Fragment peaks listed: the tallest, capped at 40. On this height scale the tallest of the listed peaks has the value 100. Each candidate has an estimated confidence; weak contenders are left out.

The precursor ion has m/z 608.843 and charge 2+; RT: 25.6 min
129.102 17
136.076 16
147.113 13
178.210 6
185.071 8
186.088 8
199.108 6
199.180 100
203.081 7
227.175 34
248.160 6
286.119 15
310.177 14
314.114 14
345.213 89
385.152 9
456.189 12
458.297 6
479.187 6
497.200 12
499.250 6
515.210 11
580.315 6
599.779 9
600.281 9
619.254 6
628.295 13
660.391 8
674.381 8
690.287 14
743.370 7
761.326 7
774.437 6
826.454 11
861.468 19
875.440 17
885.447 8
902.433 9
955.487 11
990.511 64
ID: LIESNTTIPTK, probability 0.99
Chemical formula: C53H93N13O19
Intensity explained: 57%
Bonds covered: 8 of 10
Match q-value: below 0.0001
Species: Flavobacterium johnsoniae
Precursor neutral mass: 1215.671 Da
Order not shown by the fragments: none
Identified fragments: {"a_2": 199.180, "y_3": 345.213, "y_9": 990.511, "b_2": 227.175, "y_8": 861.468, "y_1-H2O": 129.102, "y_1": 147.113, "y_6": 660.391, "y_2": 248.160, "y_4": 458.297, "int PT": 199.108, "y_7": 774.437}

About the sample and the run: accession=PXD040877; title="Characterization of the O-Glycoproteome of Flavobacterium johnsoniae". Sample organism: Flavobacterium johnsoniae UW101. Digestion enzyme: trypsin. Note that the instrument was Orbitrap Fusion Lumos.